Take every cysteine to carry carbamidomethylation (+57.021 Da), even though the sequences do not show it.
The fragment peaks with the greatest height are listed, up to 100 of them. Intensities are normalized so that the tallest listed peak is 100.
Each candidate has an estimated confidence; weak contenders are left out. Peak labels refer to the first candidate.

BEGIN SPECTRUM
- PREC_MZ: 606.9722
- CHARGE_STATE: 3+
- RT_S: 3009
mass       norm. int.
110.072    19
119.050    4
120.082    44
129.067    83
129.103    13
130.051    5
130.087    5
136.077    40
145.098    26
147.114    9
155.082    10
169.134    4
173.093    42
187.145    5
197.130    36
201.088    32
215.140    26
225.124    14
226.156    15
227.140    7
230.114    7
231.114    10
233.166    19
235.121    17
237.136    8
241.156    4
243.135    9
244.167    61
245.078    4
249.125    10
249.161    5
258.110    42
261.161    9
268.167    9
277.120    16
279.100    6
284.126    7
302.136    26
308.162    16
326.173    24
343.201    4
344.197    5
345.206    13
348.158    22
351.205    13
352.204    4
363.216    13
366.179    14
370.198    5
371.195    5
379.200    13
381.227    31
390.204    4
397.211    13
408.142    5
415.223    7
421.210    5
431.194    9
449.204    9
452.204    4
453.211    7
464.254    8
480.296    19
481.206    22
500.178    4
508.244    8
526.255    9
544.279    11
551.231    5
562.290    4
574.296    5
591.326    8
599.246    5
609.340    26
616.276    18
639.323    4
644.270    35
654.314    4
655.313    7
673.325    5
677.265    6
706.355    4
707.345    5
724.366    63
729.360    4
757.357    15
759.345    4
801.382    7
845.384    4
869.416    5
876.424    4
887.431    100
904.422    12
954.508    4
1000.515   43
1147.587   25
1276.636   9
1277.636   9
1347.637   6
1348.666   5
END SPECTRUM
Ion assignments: 147.114: y1 | 244.167: y2 | 381.227: y3 | 480.296: y4 | 609.340: y5 | 724.366: y6 | 887.431: y7 | 1000.515: y8 | 1147.587: y9 | 574.296: y9(2+) | 1276.636: y10 | 129.067: b2 | 258.110: b3 | 371.195: b4 | 129.103: y1-H2O | 130.087: y1-NH3 | 226.156: y2-H2O | 227.140: y2-NH3 | 363.216: y3-H2O | 591.326: y5-H2O | 706.355: y6-H2O | 707.345: y6-NH3 | 869.416: y7-H2O | 654.314: b7-H2O | 801.382: b8-H2O | 230.114: a3 | 343.201: a4 | 145.098: internal TA-CO | 155.082: internal TA-H2O | 173.093: internal TA | 187.145: internal LT-CO | 197.130: internal LT-H2O | 201.088: internal AE | 215.140: internal LT | 225.124: internal EL-H2O | 233.166: internal FL-CO | 235.121: internal HP | 237.136: internal VH | 243.135: internal EL | 245.078: internal DE | 249.125: internal EF-CO | 261.161: internal FL | 277.120: internal EF | 279.100: internal YD | 284.126: internal TAE-H2O | 302.136: internal TAE | 348.158: internal AEF | 366.179: internal EVH | 390.204: internal EFL | 408.142: internal YDE | 415.223: internal AELT | 449.204: internal TAEF | 481.206: internal DEVH | 110.072: immonium H | 120.082: immonium F | 136.077: immonium Y | 1277.636: y10+i
Ranking:
1. GAELTAEFLYDEVHPK (confidence 99%)
Precursor error: +6.1 ppm | Explained intensity: 76% | Cleavages seen: 13 of 15 | Species: Homo sapiens | Observed mass: 1817.895 Da

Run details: Species sampled: Homo sapiens. The method of fragmentation was HCD.